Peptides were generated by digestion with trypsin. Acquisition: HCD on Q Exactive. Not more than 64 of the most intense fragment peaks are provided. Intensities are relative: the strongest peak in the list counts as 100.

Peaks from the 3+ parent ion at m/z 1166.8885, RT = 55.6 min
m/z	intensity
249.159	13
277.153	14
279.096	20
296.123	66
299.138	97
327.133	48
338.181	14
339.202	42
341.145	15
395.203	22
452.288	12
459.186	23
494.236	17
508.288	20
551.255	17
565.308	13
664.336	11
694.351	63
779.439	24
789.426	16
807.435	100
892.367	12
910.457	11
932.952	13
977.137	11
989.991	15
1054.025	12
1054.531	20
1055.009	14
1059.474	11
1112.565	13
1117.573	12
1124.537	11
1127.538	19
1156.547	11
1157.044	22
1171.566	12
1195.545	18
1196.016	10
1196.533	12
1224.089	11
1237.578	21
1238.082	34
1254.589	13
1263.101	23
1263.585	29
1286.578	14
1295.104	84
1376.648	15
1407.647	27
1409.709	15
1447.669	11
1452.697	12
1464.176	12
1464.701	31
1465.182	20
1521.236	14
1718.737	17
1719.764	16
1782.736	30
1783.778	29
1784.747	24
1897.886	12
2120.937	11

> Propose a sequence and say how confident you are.
LSHGLGEIPQFSWFHQIEM[Oxidation]GYDPQLIYYN
Est. probability: 0.99

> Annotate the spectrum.
296.12 y2+ | 459.19 y3+ | 910.46 y7+ | 338.18 b3+ | 395.20 b4+ | 508.29 b5+ | 565.31 b6+ | 694.35 b7+ | 807.44 b8+ | 932.95 b16++ | 1054.03 b18++ | 1127.54 b19++ | 1237.58 b21++ | 1295.10 b22++ | 1407.65 b24++ | 1464.18 b25++ | 279.10 y2-NH3+ | 789.43 b8-H2O+ | 1286.58 b22-NH3++ | 779.44 a8+ | 339.20 IPQ internal | 341.15 DPQ internal | 452.29 PQLI internal | 1054.53 b18++ isotope | 1238.08 b21++ isotope

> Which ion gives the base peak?
m/z 807.435 is due to b8+, that is, the first 8 residues (LSHGLGEI), charge 1+.